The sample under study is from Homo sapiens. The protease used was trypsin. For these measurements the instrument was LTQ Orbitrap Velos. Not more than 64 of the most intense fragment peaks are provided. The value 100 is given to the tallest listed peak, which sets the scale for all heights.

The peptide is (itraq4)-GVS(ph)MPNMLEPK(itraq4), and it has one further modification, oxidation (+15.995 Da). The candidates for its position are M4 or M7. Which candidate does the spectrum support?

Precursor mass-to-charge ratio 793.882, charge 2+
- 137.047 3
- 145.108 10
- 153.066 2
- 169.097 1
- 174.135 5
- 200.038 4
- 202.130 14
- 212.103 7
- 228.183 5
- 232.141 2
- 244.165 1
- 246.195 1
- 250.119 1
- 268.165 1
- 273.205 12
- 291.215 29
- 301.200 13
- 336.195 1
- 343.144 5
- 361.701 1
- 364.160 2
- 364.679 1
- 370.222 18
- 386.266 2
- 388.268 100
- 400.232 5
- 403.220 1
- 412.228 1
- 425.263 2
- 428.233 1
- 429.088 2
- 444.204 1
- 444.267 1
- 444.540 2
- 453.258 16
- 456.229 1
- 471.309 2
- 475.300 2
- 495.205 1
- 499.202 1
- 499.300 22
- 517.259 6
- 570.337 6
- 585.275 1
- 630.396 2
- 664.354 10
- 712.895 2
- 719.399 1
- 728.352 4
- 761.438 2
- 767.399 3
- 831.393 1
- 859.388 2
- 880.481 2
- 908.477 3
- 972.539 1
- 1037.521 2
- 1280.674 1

Localization to M4 is in line with y5 at 761.438 and y7 at 972.539; localization to M7 is not. Localized to M4: (itraq4)-GVS(ph)M(ox)PNMLEPK(itraq4).

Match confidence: 0.99
Peak identities: 145.11 -> whole tag; 174.14 -> a1; 202.13 -> b1; 212.10 -> int. PN; 273.21 -> a2; 291.22 -> y1; 301.20 -> b2; 343.14 -> int. PNM; 370.22 -> b3-H3PO4; 388.27 -> y2; 456.23 -> int. PNML; 499.30 -> y3-H2O; 517.26 -> b4-H3PO4; 585.28 -> int. PNMLE; 630.40 -> y4; 728.35 -> b6-H3PO4; 761.44 -> y5; 859.39 -> b7-H3PO4; 972.54 -> y7